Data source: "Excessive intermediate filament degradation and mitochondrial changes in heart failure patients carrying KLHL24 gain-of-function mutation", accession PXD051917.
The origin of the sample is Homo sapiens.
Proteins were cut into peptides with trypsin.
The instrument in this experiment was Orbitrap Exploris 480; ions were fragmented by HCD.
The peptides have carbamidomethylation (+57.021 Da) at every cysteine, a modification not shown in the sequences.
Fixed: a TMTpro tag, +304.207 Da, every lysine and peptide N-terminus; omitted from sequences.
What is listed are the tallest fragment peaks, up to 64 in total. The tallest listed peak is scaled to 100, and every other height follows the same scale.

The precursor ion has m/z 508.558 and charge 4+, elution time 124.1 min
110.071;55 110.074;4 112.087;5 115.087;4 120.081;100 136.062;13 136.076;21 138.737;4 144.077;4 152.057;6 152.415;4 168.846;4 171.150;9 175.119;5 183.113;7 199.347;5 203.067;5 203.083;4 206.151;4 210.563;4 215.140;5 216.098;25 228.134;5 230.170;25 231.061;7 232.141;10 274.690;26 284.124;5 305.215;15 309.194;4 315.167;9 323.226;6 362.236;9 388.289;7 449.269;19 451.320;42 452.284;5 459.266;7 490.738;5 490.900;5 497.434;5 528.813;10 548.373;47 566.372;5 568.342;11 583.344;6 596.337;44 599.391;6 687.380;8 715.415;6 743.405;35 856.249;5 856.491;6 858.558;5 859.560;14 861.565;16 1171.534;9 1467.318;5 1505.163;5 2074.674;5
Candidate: GSFFISQVVLTPK (confidence 99%)
Organism: Homo sapiens
Fragment ions:
120.081 imm. F
548.373 y2
596.337 b3
451.320 y1
743.405 b4
274.690 y2^2
216.098 internal SQ
449.269 b2
861.565 y5
305.215 whole tag
568.342 a3
315.167 internal SQV
362.236 b1
715.415 a4
856.491 b5
215.140 internal LT
228.134 internal QV